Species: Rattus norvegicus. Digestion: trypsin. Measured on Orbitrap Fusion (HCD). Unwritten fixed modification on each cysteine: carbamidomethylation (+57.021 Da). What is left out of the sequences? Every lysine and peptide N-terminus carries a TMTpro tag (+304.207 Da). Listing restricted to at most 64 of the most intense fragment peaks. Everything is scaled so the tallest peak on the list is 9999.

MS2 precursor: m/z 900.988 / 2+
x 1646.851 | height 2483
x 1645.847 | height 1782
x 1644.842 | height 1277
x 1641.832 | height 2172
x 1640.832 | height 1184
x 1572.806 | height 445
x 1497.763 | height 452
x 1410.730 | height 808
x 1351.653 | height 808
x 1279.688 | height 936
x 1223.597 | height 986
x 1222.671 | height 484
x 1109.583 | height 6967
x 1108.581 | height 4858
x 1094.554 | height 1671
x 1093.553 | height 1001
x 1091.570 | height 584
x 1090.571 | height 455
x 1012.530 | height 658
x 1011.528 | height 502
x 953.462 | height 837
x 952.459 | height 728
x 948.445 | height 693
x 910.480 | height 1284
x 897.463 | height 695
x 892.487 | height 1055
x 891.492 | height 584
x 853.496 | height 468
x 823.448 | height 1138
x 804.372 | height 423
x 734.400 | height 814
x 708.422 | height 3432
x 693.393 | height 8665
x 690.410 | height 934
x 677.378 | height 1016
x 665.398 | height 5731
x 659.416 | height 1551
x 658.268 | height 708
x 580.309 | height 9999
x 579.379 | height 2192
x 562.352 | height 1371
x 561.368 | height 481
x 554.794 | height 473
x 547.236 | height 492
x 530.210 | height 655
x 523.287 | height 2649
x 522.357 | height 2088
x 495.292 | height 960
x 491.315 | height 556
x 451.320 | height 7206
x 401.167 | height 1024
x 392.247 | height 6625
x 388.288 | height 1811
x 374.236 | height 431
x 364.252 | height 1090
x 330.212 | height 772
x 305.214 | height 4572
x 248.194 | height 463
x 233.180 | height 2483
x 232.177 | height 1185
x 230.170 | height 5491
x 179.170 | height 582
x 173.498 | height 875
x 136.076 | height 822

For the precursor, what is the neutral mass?
In daltons, 1799.961, from (m/z − 1.00728) × 2.

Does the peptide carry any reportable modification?
None to report.

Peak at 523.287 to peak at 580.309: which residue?
For a gap of 57.022, the match is glycine (G), with residue mass 57.021.

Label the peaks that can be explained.
451.320 y1+; 579.379 y2+; 708.422 y3+; 823.448 y4+; 910.480 y5+; 1011.528 y6+; 1108.581 y7+; 554.794 y7++; 392.247 b1+; 523.287 b2+; 580.309 b3+; 693.393 b4+; 891.492 b6+; 1093.553 b8+; 561.368 y2-H2O+; 562.352 y2-NH3+; 690.410 y3-H2O+; 1090.571 y7-H2O+; 364.252 a1+; 495.292 a2+; 665.398 a4+; 401.167 int. PTSD; 530.210 int. PTSDE; 658.268 int. PTSDEQ; 305.214 tag ion; 1091.570 y7-H2O+ isotope

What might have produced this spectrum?
SMGLPTSDEQK
Conf.: 99%

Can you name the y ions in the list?
y1, y2, y3, y4, y5, y6 and y7.

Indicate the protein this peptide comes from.
Nuclear migration protein nudC (Nudc, Q63525), residues 299 to 309.